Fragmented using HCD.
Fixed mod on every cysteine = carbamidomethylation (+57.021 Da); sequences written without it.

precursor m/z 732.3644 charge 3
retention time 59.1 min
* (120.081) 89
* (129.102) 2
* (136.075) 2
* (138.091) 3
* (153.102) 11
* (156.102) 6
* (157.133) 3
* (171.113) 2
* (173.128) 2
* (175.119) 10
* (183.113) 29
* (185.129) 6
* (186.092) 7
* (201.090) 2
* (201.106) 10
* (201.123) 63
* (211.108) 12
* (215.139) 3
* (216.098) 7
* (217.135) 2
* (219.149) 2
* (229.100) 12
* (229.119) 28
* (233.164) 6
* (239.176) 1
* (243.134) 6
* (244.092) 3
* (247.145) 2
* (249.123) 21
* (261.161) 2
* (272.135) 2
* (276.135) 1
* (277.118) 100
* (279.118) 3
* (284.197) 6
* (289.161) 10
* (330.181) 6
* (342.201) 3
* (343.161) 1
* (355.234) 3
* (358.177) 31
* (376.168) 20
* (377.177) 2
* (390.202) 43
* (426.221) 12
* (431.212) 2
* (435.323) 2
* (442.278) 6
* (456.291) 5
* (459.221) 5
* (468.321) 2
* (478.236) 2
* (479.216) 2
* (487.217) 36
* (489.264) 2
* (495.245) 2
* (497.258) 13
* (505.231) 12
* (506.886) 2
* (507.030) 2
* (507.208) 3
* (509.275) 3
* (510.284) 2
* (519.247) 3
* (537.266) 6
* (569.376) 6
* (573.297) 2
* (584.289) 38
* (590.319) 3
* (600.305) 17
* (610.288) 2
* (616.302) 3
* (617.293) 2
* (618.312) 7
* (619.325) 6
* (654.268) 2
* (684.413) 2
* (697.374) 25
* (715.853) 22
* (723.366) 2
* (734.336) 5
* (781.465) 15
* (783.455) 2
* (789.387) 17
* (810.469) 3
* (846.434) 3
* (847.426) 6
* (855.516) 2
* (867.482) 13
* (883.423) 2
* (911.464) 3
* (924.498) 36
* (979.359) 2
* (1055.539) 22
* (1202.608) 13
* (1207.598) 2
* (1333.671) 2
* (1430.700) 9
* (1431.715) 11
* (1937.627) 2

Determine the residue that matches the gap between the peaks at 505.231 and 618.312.
For a gap of 113.081, the match is leucine or isoleucine (L/I), with residue mass 113.084.

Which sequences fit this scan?
EVFELFPMFMGGLLSAHNR (0.99)

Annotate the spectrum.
{"175.119": "y1 +R", "289.161": "y2 +N", "426.221": "y3 +H", "497.258": "y4 +A", "584.289": "y5 +S", "697.374": "y6 +L", "867.482": "y8 +GL", "924.498": "y9 +G", "1055.539": "y10 +M", "1202.608": "y11 +F", "1430.700": "y13 +PM", "715.853": "y13++", "789.387": "y14++ +F", "229.119": "b2 +EV", "505.231": "b4 +FE", "618.312": "b5 +L", "272.135": "y2-NH3", "211.108": "b2-H2O", "358.177": "b3-H2O", "487.217": "b4-H2O", "600.305": "b5-H2O", "201.123": "a2", "590.319": "a5", "171.113": "GL internal", "201.106": "PM-CO internal", "215.139": "EL-CO internal", "219.149": "VF-CO internal", "229.100": "PM internal", "233.164": "LF-CO internal", "243.134": "EL internal", "247.145": "VF internal", "249.123": "FE-CO internal", "261.161": "LF internal", "277.118": "FE internal", "279.118": "MF internal", "284.197": "GLL internal", "376.168": "FPM internal", "390.202": "FEL internal", "507.208": "PMFM internal", "120.081": "imm(F)", "1431.715": "y13 isotope"}

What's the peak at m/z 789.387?
The identity of the m/z 789.387 peak is y14++: the last 14 residues (FPMFMGGLLSAHNR), charge 2+.

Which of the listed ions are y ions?
y1, y2, y3, y4, y5, y6, y8, y9, y10, y11, y13 and y14.

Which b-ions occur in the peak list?
b2, b4 and b5.

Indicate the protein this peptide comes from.
NLR family member X1 (NLRX1, Q86UT6), residues 618 to 636.